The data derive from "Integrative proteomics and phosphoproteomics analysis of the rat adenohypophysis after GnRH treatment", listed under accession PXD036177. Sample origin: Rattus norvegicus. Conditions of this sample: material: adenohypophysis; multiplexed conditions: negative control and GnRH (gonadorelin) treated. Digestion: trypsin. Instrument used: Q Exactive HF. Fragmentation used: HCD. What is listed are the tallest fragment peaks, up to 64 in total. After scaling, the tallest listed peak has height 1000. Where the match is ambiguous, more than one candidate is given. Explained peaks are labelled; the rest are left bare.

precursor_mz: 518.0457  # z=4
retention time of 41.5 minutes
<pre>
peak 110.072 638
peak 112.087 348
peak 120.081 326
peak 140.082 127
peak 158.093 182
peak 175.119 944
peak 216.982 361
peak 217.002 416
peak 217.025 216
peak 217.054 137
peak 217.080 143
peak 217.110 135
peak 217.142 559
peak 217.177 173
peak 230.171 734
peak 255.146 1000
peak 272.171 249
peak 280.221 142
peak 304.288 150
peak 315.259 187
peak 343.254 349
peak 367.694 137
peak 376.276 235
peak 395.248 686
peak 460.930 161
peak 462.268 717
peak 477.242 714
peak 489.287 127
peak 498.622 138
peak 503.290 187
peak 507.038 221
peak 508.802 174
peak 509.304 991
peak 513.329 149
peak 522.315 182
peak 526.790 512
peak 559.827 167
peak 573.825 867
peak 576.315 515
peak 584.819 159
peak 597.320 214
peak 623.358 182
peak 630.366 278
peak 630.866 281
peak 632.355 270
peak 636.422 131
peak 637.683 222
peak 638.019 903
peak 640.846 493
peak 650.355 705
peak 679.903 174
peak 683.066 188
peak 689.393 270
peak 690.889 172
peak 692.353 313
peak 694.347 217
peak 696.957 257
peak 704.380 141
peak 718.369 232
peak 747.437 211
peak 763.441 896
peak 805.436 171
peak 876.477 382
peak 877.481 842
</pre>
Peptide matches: unknown